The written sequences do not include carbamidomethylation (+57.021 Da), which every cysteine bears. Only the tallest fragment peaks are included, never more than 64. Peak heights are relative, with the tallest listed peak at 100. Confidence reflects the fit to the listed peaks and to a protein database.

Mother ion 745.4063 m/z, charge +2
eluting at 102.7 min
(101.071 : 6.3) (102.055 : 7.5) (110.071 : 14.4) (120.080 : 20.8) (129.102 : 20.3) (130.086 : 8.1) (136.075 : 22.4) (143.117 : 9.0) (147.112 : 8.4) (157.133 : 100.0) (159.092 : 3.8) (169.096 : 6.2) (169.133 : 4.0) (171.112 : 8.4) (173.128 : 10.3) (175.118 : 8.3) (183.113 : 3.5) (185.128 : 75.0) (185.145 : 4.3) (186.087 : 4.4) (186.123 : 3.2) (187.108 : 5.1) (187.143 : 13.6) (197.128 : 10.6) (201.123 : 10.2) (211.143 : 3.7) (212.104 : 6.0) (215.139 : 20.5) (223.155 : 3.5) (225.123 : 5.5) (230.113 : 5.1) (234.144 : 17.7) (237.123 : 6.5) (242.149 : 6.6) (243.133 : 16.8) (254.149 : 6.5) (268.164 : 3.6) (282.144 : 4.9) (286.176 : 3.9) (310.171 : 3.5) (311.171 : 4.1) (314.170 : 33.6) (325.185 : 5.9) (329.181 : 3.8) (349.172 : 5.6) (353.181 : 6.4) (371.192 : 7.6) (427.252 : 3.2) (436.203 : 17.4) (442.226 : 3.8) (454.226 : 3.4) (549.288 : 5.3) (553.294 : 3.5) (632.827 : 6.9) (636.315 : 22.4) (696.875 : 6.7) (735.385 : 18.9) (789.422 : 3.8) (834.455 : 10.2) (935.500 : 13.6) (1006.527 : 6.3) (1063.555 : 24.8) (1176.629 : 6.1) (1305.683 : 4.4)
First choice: AIQ(deam)LGATVVSLSDSK (confident)
Formula: C64H112N16O24 | Theoretical neutral mass: 1488.8035 Da | Share of listed intensity explained: 72% | Cleavages seen: 13 of 14 | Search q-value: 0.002 | From protein: Glutamate dehydrogenase (DASC09_032740, A0AAV5QMI4) | Location: 238-252
Peak annotations: 147.112 [y1+], 234.144 [y2+], 349.172 [y3+], 436.203 [y4+], 549.288 [y5+], 636.315 [y6+], 735.385 [y7+], 834.455 [y8+], 935.500 [y9+], 1006.527 [y10+], 1063.555 [y11+], 1176.629 [y12+], 1305.683 [y13+], 185.128 [b2+], 314.170 [b3+], 427.252 [b4+], 129.102 [y1-H2O+], 130.086 [y1-NH3+], 157.133 [a2+], 286.176 [a3+], 143.117 [LG-CO internal], 169.096 [VS-H2O internal], 171.112 [LG internal], 173.128 [TV-CO internal], 183.113 [TV-H2O internal], 187.108 [VS internal], 201.123 [TV internal], 212.104 [GAT-H2O internal], 215.139 [IQ(deam)-CO internal], 230.113 [GAT internal], 242.149 [LGA internal], 243.133 [IQ(deam) internal], 329.181 [GATV internal], 371.192 [Q(deam)LGA internal]

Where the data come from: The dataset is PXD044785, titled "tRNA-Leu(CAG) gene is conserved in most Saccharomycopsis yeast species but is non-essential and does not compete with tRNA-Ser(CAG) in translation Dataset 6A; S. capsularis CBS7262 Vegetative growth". Material from Saccharomycopsis capsularis was analysed. Sample conditions: strain: CBS7262; material: cells; time: vegetative growth, 3 days; medium: YPD agar. Digestion of the proteins employed trypsin. The peptide ions were fragmented by HCD; the mass spectrometer was Q Exactive.